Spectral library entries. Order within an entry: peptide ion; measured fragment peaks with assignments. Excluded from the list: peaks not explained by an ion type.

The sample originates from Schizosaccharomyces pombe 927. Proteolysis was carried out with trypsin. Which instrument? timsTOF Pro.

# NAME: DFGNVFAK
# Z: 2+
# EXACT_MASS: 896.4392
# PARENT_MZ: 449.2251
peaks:
* 235.105, 372 = a(2)
* 263.106, 42 = b(2)
* 271.139, 280 = internal GNV
* 365.216, 482 = y(3)
* 434.165, 47 = b(4)
* 464.287, 187 = y(4)
* 533.235, 48 = b(5)
* 578.326, 126 = y(5)
* 618.326, 104 = y(6)-NH3
* 635.351, 999 = y(6)
* 782.426, 38 = y(7)
P(correct): 0.99

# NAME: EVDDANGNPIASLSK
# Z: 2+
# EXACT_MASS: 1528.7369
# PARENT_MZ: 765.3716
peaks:
* 326.131, 181 = b(3)-H2O
* 434.260, 456 = y(4)
* 441.165, 213 = b(4)-H2O
* 459.174, 158 = b(4)
* 505.296, 448 = y(5)
* 512.197, 127 = b(5)-H2O
* 530.212, 274 = b(5)
* 642.322, 872 = y(13)-H2O++
* 715.435, 999 = y(7)
* 829.476, 291 = y(8)
* 886.503, 275 = y(9)
P(correct): 0.99

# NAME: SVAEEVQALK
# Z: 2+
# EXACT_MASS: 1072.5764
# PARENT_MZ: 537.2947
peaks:
* 331.233, 82 = y(3)
* 358.162, 64 = internal EEV
* 429.198, 216 = internal VAEE
* 442.265, 150 = y(4)-NH3
* 459.295, 246 = y(4)
* 558.360, 298 = y(5)
* 687.402, 238 = y(6)
* 816.444, 340 = y(7)
* 887.481, 999 = y(8)
P(correct): 0.99

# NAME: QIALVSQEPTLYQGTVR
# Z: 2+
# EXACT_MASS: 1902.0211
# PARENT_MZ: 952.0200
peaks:
* 284.197, 82 = internal ALV
* 295.172, 93 = b(3)-H2O
* 298.212, 80 = internal IAL
* 313.189, 526 = b(3)
* 409.241, 272 = b(4)-NH3
* 426.270, 999 = b(4)
* 432.254, 109 = y(4)
* 507.328, 142 = b(5)-H2O
* 525.338, 608 = b(5)
* 560.315, 284 = y(5)
* 594.366, 131 = b(6)-H2O
* 595.344, 117 = b(6)-NH3
* 612.370, 135 = b(6)
* 723.379, 108 = y(6)
* 723.408, 112 = b(7)-NH3
* 740.430, 258 = b(7)
* 836.461, 99 = y(7)
* 852.447, 185 = b(8)-NH3
* 869.473, 236 = b(8)
* 1017.544, 78 = y(9)-NH3
* 1034.563, 951 = y(9)
* 1163.616, 112 = y(10)
* 1378.706, 115 = y(12)
* 1460.740, 182 = y(13)-NH3
* 1903.022, 643 = parent
P(correct): 0.99